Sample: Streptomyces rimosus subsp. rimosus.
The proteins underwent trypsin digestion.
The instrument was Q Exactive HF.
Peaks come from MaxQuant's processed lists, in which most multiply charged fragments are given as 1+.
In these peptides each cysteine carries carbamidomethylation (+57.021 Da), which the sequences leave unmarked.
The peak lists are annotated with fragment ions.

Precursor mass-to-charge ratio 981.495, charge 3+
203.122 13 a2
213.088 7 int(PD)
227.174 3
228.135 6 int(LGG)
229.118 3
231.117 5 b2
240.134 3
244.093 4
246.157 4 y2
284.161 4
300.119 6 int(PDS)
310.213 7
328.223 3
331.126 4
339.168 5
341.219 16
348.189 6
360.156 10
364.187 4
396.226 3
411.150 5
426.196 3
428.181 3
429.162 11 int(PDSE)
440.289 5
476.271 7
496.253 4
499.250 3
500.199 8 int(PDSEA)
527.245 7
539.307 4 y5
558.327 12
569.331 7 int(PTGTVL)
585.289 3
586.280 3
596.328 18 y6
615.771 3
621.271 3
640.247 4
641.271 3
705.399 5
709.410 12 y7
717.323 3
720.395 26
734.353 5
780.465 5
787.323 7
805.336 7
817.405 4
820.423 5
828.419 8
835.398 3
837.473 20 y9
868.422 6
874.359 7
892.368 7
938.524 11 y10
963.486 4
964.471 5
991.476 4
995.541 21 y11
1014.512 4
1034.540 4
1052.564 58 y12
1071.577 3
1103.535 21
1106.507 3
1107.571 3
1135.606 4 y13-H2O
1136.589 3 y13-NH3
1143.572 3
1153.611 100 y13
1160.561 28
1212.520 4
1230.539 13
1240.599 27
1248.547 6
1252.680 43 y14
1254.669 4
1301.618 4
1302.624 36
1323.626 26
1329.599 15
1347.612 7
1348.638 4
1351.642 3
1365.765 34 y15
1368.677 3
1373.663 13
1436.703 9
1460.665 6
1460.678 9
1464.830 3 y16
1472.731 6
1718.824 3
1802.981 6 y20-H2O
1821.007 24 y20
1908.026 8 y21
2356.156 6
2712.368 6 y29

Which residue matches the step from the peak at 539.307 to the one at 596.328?
Taking the difference yields 57.021, in agreement with glycine (G), residue mass 57.021.

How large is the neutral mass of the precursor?
Computed: 2941.463 Da. Method: (m/z − 1.00728) × 3.

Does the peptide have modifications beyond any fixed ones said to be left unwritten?
No reportable modification.

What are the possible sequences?
VMPDSEAGTFSPTGTVLVTGGTGALGGHVAR [99%]

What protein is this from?
Erythronolide synthase, modules 1 and 2 (eryA4, A0ABY3YT70), residues 5998 to 6028.

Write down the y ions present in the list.
y2, y5, y6, y7, y9, y10, y11, y12, y13, y14, y15, y16, y20, y21 and y29.

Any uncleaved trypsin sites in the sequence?
None present.

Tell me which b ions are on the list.
b2.